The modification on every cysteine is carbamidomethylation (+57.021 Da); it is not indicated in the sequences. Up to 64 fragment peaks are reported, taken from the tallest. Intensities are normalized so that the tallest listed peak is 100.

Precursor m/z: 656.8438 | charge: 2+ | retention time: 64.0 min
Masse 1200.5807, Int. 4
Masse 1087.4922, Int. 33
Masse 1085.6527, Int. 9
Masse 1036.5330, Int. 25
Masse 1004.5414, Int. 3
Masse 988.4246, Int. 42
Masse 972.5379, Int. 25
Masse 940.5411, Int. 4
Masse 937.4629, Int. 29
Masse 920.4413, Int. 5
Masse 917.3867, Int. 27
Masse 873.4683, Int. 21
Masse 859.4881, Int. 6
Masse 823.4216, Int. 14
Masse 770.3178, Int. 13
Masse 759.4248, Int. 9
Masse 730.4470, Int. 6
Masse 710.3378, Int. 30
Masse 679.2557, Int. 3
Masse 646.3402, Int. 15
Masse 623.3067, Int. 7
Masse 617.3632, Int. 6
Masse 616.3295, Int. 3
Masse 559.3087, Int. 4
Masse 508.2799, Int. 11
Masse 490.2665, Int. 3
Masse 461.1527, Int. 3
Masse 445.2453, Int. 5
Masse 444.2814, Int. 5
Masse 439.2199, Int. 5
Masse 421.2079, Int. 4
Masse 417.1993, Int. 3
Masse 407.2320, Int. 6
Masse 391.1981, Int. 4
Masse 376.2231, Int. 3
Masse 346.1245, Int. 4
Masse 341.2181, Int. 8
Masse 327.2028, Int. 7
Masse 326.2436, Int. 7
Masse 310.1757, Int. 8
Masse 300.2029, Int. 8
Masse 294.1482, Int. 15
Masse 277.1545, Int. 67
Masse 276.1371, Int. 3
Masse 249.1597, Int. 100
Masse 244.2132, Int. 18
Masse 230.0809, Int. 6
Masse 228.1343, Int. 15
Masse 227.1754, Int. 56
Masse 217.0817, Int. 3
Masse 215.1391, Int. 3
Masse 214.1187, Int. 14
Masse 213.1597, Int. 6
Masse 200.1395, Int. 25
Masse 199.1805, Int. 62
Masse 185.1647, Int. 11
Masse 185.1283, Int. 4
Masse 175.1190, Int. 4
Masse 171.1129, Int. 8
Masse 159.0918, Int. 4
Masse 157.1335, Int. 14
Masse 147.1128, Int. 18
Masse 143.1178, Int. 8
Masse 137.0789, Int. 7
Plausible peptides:
1) YLVNLSDTLM(ox)K (99%)
Modified residues: oxidation on M10
Elemental formula: C58H97N13O19S
Monoisotopic mass: 1311.6744 Da
Precursor mass error: -1.1 ppm
Backbone bonds with an ion: 9 of 10
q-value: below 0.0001
Species: Entamoeba histolytica
Precursor neutral mass: 1311.673 Da
Identified fragments: [(147.1128, "y1"), (249.1597, "a2"), (276.1371, "y2-H2O"), (277.1545, "b2"), (294.1482, "y2"), (327.2028, "LVN internal"), (376.2231, "b3"), (407.2320, "y3"), (417.1993, "LSDT internal"), (444.2814, "y4-CH4SO"), (490.2665, "b4"), (508.2799, "y4"), (559.3087, "y5-CH4SO"), (623.3067, "y5"), (646.3402, "y6-CH4SO"), (710.3378, "y6"), (759.4248, "y7-CH4SO"), (823.4216, "y7"), (873.4683, "y8-CH4SO"), (920.4413, "y8-NH3"), (937.4629, "y8"), (972.5379, "y9-CH4SO"), (1036.5330, "y9")]

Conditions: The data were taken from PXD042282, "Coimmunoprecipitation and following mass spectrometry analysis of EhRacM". Organism(s): Entamoeba histolytica HM-1:IMSS. The sample: strain: HM-1:IMSS; material: trophozoites; genotype: empty vector (pEhEx-HA mock); treatment: DSP crosslinking; medium: BIS medium; extract: anti-HA co-immunoprecipitation eluate. Digestion of the proteins employed trypsin. Recorded on Orbitrap Fusion Lumos.